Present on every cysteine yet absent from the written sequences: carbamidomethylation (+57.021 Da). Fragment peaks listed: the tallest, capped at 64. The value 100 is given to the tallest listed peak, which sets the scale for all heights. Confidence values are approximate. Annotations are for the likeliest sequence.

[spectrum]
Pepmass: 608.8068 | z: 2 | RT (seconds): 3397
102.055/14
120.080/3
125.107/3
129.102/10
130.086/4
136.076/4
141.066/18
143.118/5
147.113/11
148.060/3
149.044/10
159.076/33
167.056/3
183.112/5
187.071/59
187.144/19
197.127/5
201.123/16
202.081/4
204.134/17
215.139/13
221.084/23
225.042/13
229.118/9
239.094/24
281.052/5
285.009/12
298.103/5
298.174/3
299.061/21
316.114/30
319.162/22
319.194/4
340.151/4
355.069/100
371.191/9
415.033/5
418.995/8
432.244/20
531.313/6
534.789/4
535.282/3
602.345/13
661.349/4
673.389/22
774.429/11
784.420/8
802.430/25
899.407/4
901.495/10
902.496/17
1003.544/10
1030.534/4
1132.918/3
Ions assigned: 147.113 y1 +K, 204.134 y2 +G, 319.162 y3 +D, 432.244 y4 +I, 531.313 y5 +V, 602.345 y6 +A, 673.389 y7 +A, 802.430 y8 +E, 901.495 y9 +V, 1030.534 y10 +E, 187.071 b2 +GE, 316.114 b3 +E, 129.102 y1-H2O, 130.086 y1-NH3, 784.420 y8-H2O, 298.103 b3-H2O, 159.076 a2, 201.123 internal EV-CO, 229.118 internal EV, 371.191 internal VEAA, 102.055 Imm-E
Best match: GEEVEAAVIDGK (99%)
Modifications: none | Precursor error: +0.6 ppm | Share of listed intensity explained: 48% | Backbone bonds with an ion: 10 of 11 | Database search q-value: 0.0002 | Neutral mass: 1215.599 Da | Order taken from the database: G1-E2

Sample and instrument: The peptides result from digestion with trypsin. Instrument used: Q Exactive HF. Fragmentation used: HCD.